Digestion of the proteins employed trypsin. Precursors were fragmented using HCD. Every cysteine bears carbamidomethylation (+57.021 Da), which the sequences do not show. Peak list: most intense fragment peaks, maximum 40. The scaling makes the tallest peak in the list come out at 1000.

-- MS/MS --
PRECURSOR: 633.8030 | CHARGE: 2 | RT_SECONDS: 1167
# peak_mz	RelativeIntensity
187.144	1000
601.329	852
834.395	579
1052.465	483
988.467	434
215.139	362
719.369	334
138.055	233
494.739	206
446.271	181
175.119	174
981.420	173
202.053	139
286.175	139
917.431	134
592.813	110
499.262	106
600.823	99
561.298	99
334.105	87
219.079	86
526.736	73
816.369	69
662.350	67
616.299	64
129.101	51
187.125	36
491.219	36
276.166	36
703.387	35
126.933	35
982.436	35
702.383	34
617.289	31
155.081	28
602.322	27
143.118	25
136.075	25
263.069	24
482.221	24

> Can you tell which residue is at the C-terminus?
Arginine [R].

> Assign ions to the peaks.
{"y1+": 175.12, "a2+": 187.14, "b2+": 215.14, "internal-AM(ox)": 219.08, "internal-M(ox)D": 263.07, "y2+": 276.17, "b3+": 286.18, "internal-AM(ox)D": 334.11, "y4+": 446.27, "y9++": 491.22, "y10-CH4SO++": 494.74, "y10++": 526.74, "y5+": 561.30, "y6+": 662.35, "y7+": 719.37, "y8+": 834.40, "y9-CH4SO+": 917.43, "y9+": 981.42, "y10-CH4SO+": 988.47, "y10+": 1052.47}

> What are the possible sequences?
TIAM(ox)DGTDGLTR
Confidence: confident, 99%
Other contenders: nothing close

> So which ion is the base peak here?
What appears at m/z 187.144 is a2+, namely the first 2 residues (TI), charge 1+, minus CO.